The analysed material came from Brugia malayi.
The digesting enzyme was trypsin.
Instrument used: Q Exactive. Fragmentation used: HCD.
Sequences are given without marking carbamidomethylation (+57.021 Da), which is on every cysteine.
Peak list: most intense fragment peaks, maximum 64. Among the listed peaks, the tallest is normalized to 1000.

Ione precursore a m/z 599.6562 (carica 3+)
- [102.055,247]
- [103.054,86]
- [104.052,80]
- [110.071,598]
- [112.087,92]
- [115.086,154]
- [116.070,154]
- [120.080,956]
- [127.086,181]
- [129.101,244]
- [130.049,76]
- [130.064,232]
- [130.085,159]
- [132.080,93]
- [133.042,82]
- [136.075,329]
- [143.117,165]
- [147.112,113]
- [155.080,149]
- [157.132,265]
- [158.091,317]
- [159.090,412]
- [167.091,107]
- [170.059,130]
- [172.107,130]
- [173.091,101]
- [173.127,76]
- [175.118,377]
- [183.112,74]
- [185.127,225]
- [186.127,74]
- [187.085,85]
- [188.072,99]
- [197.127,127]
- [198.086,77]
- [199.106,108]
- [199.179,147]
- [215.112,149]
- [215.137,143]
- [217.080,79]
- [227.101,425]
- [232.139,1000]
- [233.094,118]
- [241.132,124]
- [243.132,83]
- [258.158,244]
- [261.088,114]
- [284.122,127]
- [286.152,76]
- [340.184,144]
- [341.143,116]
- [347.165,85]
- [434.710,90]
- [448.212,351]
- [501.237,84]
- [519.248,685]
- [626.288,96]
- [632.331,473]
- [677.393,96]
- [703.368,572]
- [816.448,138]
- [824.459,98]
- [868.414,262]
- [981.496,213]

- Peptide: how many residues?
  A total of 17 residues.

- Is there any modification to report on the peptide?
  No modifications to list.

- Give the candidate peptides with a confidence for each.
  WVGGPEIELIAIATDGR
Probability: 0.99

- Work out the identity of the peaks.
  102.055: imm E; 112.087: imm R-17; 127.086: int GP-28; 155.080: int GP; 157.132: int IA-28; 158.091: y1-17; 159.090: imm W; 173.091: int AT; 175.118: y1; 185.127: int IA; 199.106: int PE-28; 215.112: y2-17; 215.137: int EI-28; 217.080: int TD; 227.101: int PE; 232.139: y2; 243.132: int EI; 258.158: a2; 284.122: int GPE; 286.152: b2; 340.184: int PEI; 341.143: int GGPE; 347.165: y3; 448.212: y4; 501.237: y5-18; 519.248: y5; 626.288: b6; 632.331: y6; 703.368: y7; 816.448: y8; 868.414: b8; 981.496: b9

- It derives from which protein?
  T-complex protein 1 subunit epsilon (Bma-cct-5, A0A4E9F855), residues 325 to 341.

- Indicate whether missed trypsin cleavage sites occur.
  No missed sites.